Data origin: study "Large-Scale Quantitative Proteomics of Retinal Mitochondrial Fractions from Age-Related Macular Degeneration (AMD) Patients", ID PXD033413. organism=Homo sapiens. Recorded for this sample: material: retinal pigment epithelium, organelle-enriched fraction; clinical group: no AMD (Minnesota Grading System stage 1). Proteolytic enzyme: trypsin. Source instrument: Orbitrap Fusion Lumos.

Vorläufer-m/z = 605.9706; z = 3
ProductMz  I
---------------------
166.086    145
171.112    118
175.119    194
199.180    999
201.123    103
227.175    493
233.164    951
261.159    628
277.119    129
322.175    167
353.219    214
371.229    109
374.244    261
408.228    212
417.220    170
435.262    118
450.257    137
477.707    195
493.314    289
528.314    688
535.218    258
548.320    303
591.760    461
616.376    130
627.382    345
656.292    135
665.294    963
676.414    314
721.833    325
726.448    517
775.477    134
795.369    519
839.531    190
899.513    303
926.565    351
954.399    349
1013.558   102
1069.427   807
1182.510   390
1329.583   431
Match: ILFIFIDSD[Dehydrated]HTDNQR (confidence 25%) or ILFIFIDSDHTD[Dehydrated]NQR (confidence 25%) or ILFIFIDSDHT[Dehydrated]DNQR (confidence 20%) or ILFIFIDS[Dehydrated]DHTDNQR (confidence 20%)
These differ only in where the modification sits.
Protein match: Protein disulfide-isomerase (P4HB, P07237)
Location: 286-300
Taxon: Homo sapiens
Fragment annotation for the first candidate:
- y1, 175.119
- y3, 417.220
- y8, 954.399
- y8²⁺, 477.707
- y9, 1069.427
- y9²⁺, 535.218
- y10, 1182.510
- y10²⁺, 591.760
- y11, 1329.583
- y11²⁺, 665.294
- y12²⁺, 721.833
- y13²⁺, 795.369
- b2, 227.175
- b3, 374.244
- y11-H2O²⁺, 656.292
- a2, 199.180
- internal LF-CO, 233.164
- internal LF, 261.159
- internal FIF, 408.228